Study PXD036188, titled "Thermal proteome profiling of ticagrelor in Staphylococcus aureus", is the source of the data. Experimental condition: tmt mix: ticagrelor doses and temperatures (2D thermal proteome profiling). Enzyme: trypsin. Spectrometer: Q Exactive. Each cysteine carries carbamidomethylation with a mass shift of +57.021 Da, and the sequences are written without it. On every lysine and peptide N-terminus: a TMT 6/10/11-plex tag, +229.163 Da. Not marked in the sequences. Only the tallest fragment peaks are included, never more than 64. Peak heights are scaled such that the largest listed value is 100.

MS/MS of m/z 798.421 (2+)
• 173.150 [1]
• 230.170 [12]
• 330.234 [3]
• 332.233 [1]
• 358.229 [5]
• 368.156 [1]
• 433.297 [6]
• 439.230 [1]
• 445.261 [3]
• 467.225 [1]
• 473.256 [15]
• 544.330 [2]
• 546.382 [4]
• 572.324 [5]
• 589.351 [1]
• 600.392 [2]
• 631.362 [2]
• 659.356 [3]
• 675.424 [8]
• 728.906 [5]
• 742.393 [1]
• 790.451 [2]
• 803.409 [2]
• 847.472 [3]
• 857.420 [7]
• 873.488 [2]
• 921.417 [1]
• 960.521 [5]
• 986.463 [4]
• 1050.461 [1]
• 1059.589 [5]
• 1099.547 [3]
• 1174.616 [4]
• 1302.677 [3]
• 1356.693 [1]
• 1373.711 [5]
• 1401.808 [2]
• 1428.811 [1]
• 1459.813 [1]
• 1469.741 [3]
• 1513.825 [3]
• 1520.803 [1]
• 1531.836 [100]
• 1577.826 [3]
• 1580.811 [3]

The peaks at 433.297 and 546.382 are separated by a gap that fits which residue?
The distance between the peaks is 113.085, which fits the residue mass of leucine or isoleucine (L/I), 113.084.

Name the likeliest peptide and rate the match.
QDVSM(ox)DEIKG
Posterior probability: 0.99

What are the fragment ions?
433.297 y2
546.382 y3
675.424 y4
790.451 y5
358.229 b1
473.256 b2
572.324 b3
659.356 b4
921.417 b6
1050.461 b7
1520.803 b9
873.488 y6-CH4SO
960.521 y7-CH4SO
1059.589 y8-CH4SO
1174.616 y9-CH4SO
742.393 b5-CH4SO
857.420 b6-CH4SO
986.463 b7-CH4SO
1099.547 b8-CH4SO
330.234 a1
445.261 a2
544.330 a3
631.362 a4
600.392 internal EIK
230.170 intact tag

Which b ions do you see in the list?
b1, b2, b3, b4, b6, b7 and b9.